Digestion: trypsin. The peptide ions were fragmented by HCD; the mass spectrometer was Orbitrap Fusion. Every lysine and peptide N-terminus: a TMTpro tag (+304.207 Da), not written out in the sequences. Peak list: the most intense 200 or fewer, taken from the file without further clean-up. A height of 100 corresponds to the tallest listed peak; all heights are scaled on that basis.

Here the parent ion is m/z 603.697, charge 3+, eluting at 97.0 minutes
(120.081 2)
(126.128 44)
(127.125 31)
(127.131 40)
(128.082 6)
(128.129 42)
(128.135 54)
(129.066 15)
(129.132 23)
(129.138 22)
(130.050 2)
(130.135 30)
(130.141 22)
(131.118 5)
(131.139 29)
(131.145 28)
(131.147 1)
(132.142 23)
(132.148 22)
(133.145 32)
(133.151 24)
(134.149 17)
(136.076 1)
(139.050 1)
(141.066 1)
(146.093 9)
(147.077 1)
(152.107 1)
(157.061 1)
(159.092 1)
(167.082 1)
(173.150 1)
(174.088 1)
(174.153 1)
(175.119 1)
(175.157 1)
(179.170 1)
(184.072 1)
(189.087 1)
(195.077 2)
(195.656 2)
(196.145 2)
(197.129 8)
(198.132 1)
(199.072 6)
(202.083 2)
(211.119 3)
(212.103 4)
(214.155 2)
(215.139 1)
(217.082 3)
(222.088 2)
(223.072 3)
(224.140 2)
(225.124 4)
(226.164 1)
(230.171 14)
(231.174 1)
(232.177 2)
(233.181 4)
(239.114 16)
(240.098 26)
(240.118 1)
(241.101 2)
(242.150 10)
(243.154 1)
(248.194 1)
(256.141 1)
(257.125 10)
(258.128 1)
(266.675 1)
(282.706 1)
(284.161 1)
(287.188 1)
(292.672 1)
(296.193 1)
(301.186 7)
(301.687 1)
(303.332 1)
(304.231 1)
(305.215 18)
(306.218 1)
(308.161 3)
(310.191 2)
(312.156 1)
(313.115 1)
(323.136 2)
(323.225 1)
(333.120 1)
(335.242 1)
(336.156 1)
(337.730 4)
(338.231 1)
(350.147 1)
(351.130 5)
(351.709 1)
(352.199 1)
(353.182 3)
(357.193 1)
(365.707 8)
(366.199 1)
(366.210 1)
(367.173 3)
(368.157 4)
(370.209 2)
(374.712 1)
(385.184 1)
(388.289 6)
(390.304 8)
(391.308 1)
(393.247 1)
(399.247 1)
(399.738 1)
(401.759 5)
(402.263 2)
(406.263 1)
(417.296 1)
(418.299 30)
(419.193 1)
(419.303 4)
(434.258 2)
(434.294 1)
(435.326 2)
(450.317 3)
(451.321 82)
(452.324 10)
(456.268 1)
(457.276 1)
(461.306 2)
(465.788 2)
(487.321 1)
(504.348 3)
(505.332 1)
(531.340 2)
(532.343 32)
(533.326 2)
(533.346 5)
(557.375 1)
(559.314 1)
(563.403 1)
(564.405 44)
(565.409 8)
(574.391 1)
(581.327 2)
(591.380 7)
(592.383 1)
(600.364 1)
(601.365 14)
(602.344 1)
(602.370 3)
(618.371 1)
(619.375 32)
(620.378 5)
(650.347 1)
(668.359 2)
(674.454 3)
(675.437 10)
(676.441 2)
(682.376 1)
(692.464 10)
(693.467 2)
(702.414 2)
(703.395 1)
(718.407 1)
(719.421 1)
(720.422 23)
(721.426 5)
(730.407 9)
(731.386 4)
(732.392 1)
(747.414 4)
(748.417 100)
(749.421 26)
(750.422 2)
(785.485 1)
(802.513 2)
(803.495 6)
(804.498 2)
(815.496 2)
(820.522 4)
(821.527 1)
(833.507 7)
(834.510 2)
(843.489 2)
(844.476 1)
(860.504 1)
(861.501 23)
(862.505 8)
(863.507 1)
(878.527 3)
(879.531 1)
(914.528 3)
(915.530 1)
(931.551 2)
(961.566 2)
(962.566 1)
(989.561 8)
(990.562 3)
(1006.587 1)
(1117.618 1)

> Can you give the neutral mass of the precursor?
In daltons, 1808.069, from (m/z − 1.00728) × 3.

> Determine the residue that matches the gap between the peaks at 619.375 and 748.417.
Delta = 129.042; match: glutamate (E) (residue mass 129.043).

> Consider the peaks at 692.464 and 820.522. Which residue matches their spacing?
Between the peaks lies a gap of 128.058, matching glutamine (Q), for which the residue mass is 128.059.

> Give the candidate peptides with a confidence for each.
{"LNSELQQQLK": "99%"}

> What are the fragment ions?
451.321 is y1, 226.164 is y1 2+, 564.405 is y2, 282.706 is y2 2+, 692.464 is y3, 820.522 is y4, 531.340 is y6 2+, 418.299 is b1, 532.343 is b2, 619.375 is b3, 748.417 is b4, 861.501 is b5, 989.561 is b6, 1117.618 is b7, 434.294 is y1-NH3, 674.454 is y3-H2O, 675.437 is y3-NH3, 802.513 is y4-H2O, 803.495 is y4-NH3, 931.551 is y5-NH3, 601.365 is b3-H2O, 730.407 is b4-H2O, 731.386 is b4-NH3, 843.489 is b5-H2O, 844.476 is b5-NH3, 390.304 is a1, 504.348 is a2, 591.380 is a3, 720.422 is a4, 833.507 is a5, 961.566 is a6, 174.088 is internal NS-CO, 184.072 is internal NS-H2O, 189.087 is internal SE-CO, 199.072 is internal SE-H2O, 202.083 is internal NS, 214.155 is internal LQ-CO, 217.082 is internal SE, 242.150 is internal LQ, 257.125 is internal QQ, 370.209 is internal LQQ, 385.184 is internal QQQ, 305.215 is whole tag, 126.128 is reporter, 127.125 is reporter, 127.131 is reporter, 128.129 is reporter, 128.135 is reporter, 129.132 is reporter, 129.138 is reporter, 130.135 is reporter, 130.141 is reporter, 131.139 is reporter, 131.145 is reporter, 131.147 is reporter, 132.142 is reporter, 132.148 is reporter, 133.145 is reporter, 133.151 is reporter, 134.149 is reporter, 243.154 is internal LQ 13C, 258.128 is internal QQ 13C, 306.218 is whole tag 13C, 391.308 is a1 13C, 419.303 is b1 13C, 452.324 is y1 13C, 533.346 is b2 13C, 565.409 is y2 13C, 592.383 is a3 13C, 602.370 is b3-H2O 13C, 620.378 is b3 13C, 676.441 is y3-NH3 13C, 693.467 is y3 13C, 721.426 is a4 13C, 732.392 is b4-NH3 13C, 749.421 is b4 13C, 750.422 is b4 13C2, 804.498 is y4-NH3 13C, 821.527 is y4 13C, 834.510 is a5 13C, 862.505 is b5 13C, 863.507 is b5 13C2, 962.566 is a6 13C, 990.562 is b6 13C

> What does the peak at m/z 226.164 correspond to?
m/z 226.164 is y1 2+: the last residue (K), charge 2+.

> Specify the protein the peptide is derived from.
RALBP1 associated Eps domain containing 1 (Reps1, A0ABK0LDV5), residues 765 to 774 (shared; other genes: 1).